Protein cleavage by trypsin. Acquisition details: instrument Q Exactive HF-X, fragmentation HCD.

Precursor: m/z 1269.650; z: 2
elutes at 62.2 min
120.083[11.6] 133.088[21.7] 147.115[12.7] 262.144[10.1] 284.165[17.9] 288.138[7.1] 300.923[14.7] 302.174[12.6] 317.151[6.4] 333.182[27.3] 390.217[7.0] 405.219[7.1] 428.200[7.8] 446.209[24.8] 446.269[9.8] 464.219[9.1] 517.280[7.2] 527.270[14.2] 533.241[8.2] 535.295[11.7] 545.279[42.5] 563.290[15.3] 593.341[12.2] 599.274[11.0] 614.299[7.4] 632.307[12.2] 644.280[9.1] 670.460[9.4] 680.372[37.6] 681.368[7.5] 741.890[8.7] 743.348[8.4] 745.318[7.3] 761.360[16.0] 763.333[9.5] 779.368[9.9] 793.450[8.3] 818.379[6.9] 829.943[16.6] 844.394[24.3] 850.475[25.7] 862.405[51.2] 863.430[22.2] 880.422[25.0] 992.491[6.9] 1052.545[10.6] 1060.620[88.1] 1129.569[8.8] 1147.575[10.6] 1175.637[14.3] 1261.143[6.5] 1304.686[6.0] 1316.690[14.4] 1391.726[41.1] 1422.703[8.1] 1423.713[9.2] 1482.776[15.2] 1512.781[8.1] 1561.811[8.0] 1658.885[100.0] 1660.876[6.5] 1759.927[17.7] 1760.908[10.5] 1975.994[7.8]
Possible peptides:
  GTGTFVSETPGISEDPLGLSFIADK 0.99
Molecular formula: C113H176N26O40 | Calculated mass: 2537.2537 Da | Share of listed intensity explained: 69% | Cleavages seen: 18 of 24 | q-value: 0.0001 | Observed mass: 2537.285 Da
Peak annotations:
120.083[11.6][immonium F] 133.088[21.7][unassigned] 147.115[12.7][y1] 262.144[10.1][y2] 284.165[17.9][unassigned] 288.138[7.1][unassigned] 300.923[14.7][unassigned] 302.174[12.6][unassigned] 317.151[6.4][b4] 333.182[27.3][y3] 390.217[7.0][unassigned] 405.219[7.1][internal GTFV] 428.200[7.8][unassigned] 446.209[24.8][b5-H2O] 446.269[9.8][y4] 464.219[9.1][b5] 517.280[7.2][unassigned] 527.270[14.2][unassigned] 533.241[8.2][unassigned] 535.295[11.7][a6] 545.279[42.5][b6-H2O] 563.290[15.3][b6] 593.341[12.2][y5] 599.274[11.0][internal PGISED] 614.299[7.4][unassigned] 632.307[12.2][b7-H2O] 644.280[9.1][unassigned] 670.460[9.4][unassigned] 680.372[37.6][y6] 681.368[7.5][unassigned] 741.890[8.7][unassigned] 743.348[8.4][unassigned] 745.318[7.3][unassigned] 761.360[16.0][b8-H2O] 763.333[9.5][unassigned] 779.368[9.9][b8] 793.450[8.3][y7] 818.379[6.9][unassigned] 829.943[16.6][y16++] 844.394[24.3][unassigned] 850.475[25.7][y8] 862.405[51.2][b9-H2O] 863.430[22.2][unassigned] 880.422[25.0][b9] 992.491[6.9][unassigned] 1052.545[10.6][unassigned] 1060.620[88.1][y10] 1129.569[8.8][b12-H2O] 1147.575[10.6][b12] 1175.637[14.3][y11] 1261.143[6.5][prec-NH3++] 1304.686[6.0][y12] 1316.690[14.4][unassigned] 1391.726[41.1][y13] 1422.703[8.1][unassigned] 1423.713[9.2][unassigned] 1482.776[15.2][unassigned] 1512.781[8.1][unassigned] 1561.811[8.0][y15] 1658.885[100.0][y16] 1660.876[6.5][unassigned] 1759.927[17.7][y17] 1760.908[10.5][unassigned] 1975.994[7.8][y19]